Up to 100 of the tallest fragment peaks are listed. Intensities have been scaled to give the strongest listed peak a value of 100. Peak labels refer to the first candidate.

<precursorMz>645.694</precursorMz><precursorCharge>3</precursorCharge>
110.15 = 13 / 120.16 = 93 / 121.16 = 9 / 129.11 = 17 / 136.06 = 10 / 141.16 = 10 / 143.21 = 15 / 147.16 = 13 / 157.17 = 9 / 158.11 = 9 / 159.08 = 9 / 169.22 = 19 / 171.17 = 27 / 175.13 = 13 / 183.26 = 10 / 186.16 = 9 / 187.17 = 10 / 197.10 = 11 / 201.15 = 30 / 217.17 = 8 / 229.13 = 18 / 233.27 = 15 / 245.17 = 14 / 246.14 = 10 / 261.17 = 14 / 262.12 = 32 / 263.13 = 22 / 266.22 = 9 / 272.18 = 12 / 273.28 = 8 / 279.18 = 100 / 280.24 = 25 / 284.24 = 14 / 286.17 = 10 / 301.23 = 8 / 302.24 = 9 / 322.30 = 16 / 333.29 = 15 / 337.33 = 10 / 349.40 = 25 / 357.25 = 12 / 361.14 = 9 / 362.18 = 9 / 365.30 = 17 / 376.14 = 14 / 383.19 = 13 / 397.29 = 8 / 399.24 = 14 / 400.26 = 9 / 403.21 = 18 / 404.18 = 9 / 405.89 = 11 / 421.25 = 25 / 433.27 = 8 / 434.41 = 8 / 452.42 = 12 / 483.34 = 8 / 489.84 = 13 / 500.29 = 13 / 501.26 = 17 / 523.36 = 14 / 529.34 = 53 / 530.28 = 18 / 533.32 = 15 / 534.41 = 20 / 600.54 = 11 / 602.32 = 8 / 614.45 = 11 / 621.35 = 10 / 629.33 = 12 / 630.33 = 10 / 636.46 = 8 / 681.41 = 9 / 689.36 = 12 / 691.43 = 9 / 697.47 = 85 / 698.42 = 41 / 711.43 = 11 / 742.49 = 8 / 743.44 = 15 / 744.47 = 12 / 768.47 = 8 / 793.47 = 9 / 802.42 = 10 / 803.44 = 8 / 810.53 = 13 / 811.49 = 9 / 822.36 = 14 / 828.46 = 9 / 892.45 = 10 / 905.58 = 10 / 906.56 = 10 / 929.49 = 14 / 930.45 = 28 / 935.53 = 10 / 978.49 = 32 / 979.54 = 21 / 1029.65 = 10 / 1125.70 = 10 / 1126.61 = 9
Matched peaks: [(147.16, "y1"), (333.29, "y3"), (529.34, "y5"), (600.54, "y6"), (697.47, "y7"), (810.53, "y8"), (629.33, "y12 2+"), (322.30, "b3"), (421.25, "b4"), (534.41, "b5"), (621.35, "b6"), (397.29, "b8 2+"), (978.49, "b10"), (489.84, "b10 2+"), (129.11, "y1-H2O"), (229.13, "y2-NH3"), (157.17, "a2"), (1125.70, "y11-NH3 or b11"), (110.15, "Imm-H"), (120.16, "Imm-F"), (530.28, "y5 iso1"), (698.42, "y7 iso1"), (979.54, "b10 iso1")]
Suggested sequence: ALHVISGDQGFLPAPVSVK (confident, 99%)
Molecular formula: C89H143N23O25; Share of listed intensity explained: 35%; Cleavages seen: 13 of 18; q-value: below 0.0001; Measured neutral mass: 1934.060 Da

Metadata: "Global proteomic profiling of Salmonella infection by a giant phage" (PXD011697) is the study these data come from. Recorded for this sample: organism: Salmonella enterica serovar Typhimurium; material: cells; medium: M9CA medium with glucose. Protein digestion was performed with trypsin. For these measurements the instrument was Orbitrap Fusion Lumos. Fragments were measured at unit resolution, so match them within 0.5 m/z.